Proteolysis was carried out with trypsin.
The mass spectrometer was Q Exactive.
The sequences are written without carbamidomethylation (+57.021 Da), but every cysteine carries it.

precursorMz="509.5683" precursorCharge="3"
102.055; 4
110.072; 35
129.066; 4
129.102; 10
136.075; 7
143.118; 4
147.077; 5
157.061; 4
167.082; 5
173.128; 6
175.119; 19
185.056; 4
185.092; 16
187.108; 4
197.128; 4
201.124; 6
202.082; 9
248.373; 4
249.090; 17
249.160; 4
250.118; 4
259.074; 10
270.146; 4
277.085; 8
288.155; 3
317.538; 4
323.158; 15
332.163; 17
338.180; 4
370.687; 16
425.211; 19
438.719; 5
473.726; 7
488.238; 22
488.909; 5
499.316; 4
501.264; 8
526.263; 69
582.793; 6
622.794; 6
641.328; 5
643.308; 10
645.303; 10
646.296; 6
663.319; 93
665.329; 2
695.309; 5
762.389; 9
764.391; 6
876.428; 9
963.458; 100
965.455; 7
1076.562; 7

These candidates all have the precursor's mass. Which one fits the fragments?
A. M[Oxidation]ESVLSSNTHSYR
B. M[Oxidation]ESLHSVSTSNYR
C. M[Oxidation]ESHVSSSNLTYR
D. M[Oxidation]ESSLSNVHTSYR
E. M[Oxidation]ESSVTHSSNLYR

Candidate D. b and y ions with a match: 6 for A, 3 for B, 3 for C, 12 for D and 6 for E.

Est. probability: 99%
Annotated peaks:
102.055  immonium E
110.072  immonium H
136.075  immonium Y
173.128  internal SL-CO
175.119  y1
201.124  internal SL
202.082  internal SN
249.090  a2
259.074  b2-H2O
270.146  internal SSL-H2O
277.085  b2
288.155  internal SSL
323.158  y5-H2O++
332.163  y5++
338.180  y2
425.211  y3
438.719  y7++
473.726  y8-NH3++
488.238  p-CH4SO+++
526.263  y4
645.303  y5-H2O
646.296  y5-NH3
663.319  y5
762.389  y6
876.428  y7
963.458  y8
1076.562  y9